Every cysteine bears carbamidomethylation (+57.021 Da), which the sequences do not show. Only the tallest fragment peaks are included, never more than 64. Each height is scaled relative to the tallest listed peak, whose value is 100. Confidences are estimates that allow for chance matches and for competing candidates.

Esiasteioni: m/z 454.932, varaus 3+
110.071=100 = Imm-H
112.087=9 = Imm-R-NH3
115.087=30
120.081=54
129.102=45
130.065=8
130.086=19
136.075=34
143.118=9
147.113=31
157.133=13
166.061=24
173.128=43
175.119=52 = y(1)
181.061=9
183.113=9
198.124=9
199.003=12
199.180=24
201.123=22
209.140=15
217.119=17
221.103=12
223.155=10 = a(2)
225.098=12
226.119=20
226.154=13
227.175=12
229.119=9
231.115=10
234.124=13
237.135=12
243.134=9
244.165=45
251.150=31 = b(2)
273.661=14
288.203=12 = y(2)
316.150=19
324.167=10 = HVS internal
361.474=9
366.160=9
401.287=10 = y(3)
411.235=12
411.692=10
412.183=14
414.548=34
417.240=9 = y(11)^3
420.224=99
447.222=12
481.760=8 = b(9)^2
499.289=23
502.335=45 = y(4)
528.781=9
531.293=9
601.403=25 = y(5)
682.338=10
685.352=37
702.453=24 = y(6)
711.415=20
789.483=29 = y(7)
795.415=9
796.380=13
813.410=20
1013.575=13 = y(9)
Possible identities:
1. IHVSHSTVTILR [almost certain]
Elemental formula: C60H103N19O17; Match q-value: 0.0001; From protein: Retinal guanylyl cyclase 2 (GUCY2F, O02740); Observed mass: 1361.774 Da

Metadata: Source organism: Bos taurus. Rod outer segments in LiP buffer, calmodulin titration, 5 min proteinase K or water, boiled, deoxycholate, TCEP/iodoacetamide, trypsin/Lys-C, C18 cleanup; Easy-nLC 1200 C18 120 min gradient, Orbitrap Exploris 480, 41-window DIA; pooled DDA for library. Sample conditions: material: rod outer segment membranes. Proteins were subjected to digestion with trypsin. Mass spectrometer: Orbitrap Exploris 480. Fragmentation method: HCD.